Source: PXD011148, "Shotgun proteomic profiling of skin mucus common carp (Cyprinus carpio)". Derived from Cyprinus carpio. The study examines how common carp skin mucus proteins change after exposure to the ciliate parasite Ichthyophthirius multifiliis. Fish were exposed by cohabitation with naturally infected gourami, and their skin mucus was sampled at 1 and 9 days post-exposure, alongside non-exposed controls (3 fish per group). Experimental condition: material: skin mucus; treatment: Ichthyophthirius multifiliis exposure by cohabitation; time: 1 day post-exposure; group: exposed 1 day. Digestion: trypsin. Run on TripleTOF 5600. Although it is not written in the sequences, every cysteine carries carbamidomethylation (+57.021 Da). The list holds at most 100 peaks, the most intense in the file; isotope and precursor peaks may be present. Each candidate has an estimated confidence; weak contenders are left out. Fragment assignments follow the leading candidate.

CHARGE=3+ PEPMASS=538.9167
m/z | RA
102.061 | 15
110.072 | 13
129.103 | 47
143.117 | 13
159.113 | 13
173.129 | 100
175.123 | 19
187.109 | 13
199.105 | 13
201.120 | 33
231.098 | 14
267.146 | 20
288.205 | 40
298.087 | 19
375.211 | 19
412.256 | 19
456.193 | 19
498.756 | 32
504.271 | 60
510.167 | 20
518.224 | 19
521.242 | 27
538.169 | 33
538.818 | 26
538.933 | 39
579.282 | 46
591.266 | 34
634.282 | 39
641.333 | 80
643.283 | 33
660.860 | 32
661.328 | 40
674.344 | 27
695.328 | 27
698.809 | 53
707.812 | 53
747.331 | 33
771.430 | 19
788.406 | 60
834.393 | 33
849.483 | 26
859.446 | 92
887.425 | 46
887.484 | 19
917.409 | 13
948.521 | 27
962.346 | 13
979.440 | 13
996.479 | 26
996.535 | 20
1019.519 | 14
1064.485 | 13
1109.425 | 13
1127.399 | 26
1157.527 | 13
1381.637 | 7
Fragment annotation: 110.072: immonium H, 173.129: a2, 201.120: b2, 288.205: y2, 498.756: y8²⁺, 504.271: y4, 634.282: y10-H2O²⁺, 641.333: y5, 643.283: y10²⁺, 698.809: y11-H2O²⁺, 707.812: y11²⁺, 788.406: y6, 859.446: y7
Hits:
1. SLEECHAFHSEIR: 0.99
Formula: C68H103N21O23S; Bonds covered: 8 of 12; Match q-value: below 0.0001; Protein's organism: Cyprinus carpio; Measured neutral mass: 1613.728 Da; Stretches of unproven order: S1-L2, E4-C5, S10-E11, I12-R13